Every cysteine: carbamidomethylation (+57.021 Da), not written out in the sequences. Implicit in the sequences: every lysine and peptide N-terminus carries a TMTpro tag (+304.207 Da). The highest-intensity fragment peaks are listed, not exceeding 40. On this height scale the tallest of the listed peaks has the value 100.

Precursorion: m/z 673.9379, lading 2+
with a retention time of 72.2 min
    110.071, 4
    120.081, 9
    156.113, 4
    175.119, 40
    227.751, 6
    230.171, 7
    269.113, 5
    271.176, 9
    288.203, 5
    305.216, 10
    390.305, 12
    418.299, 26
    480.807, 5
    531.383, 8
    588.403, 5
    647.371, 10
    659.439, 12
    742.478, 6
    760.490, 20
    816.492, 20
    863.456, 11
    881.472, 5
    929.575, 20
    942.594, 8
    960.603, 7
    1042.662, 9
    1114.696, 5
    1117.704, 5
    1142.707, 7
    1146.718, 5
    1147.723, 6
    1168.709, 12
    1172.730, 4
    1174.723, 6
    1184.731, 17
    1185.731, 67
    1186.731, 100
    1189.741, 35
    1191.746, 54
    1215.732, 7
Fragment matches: 175.119 = y1, 288.203 = y2, 816.492 = y8, 929.575 = y9, 418.299 = b1, 531.383 = b2, 588.403 = b3, 659.439 = b4, 760.490 = b5, 960.603 = b7, 271.176 = y2-NH3, 742.478 = b5-H2O, 942.594 = b7-H2O, 390.305 = a1, 305.216 = cleaved tag
Matches:
1) LLGATVTVLR (0.99)
Molecular formula: C55[13C]7H112N14[15N]2O16 | Monoisotopic mass: 1345.8618 Da | Mass error: -0.4 ppm | Cleavages seen: 8 of 9 | Protein match: Integrator complex assembly factor BRAT1 (BRAT1, Q6PJG6) | Measured neutral mass: 1345.861 Da | Termini: one end was not made by the enzyme | Stretches of unproven order: V6-T7

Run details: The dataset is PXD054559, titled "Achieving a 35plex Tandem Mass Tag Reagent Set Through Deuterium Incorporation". The specimen is from Homo sapiens. Experimental condition: material: cells. The enzyme used for digestion was trypsin. Ions fragmented via HCD.